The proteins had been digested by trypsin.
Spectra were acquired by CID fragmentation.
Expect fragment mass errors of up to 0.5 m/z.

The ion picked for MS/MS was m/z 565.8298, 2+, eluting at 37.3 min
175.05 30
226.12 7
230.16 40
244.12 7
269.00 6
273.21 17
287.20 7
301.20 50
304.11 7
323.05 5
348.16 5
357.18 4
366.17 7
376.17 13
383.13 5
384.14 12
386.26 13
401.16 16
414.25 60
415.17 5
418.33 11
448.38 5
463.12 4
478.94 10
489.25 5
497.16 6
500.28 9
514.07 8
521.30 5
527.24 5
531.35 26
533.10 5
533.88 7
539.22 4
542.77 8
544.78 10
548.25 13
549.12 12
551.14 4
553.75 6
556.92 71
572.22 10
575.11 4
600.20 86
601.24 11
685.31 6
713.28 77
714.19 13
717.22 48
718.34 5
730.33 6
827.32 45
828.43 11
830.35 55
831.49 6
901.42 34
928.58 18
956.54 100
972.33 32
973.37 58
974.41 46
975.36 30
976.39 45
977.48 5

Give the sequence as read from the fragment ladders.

The neutral mass calculated from the precursor m/z 565.8298 and charge 2+ is 1129.645 Da.

y series, read from the C-terminus, beginning at water plus a proton (19.018):
y1 175.05: +156.03 = R
y2 304.11: +129.06 = E
y3 418.33: +114.22 = N
y4 531.35: +113.02 = L/I
y5 717.22: +185.87 = W
y6 830.35: +113.13 = L/I
Remaining mass between the last y ion and MH+: 300.30 = A with the terminal +229.16

The b ladder begins at 1.007 (a proton) and is read from the N-terminus:
b1 301.20: +300.19 = A with the terminal +229.16
b2 414.25: +113.05 = L/I
b3 600.20: +185.95 = W
b4 713.28: +113.08 = L/I
b5 827.32: +114.04 = N
b6 956.54: +129.22 = E
The last b ion falls 156.10 short of MH+ minus water, which corresponds to R

The peptide assignment is [TMT6plex]-ALWLNER, for which the calculated mass is 1129.645 Da. Caveat: nothing in these steps tells L from I.

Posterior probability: 99%
What each peak is: y1 175.05; y2 304.11; y3 418.33; y4 531.35; y5 717.22; y6 830.35; b1 301.20; b2 414.25; b3 600.20; b4 713.28; b5 827.32; b6 956.54; y2-NH3 287.20; y3-NH3 401.16; a1 273.21; a2 386.26; a3 572.22; precursor-H2O^2+ 556.92; b2 isotope 415.17; b3 isotope 601.24; b4 isotope 714.19; y5 isotope 718.34; b5 isotope 828.43; y6 isotope 831.49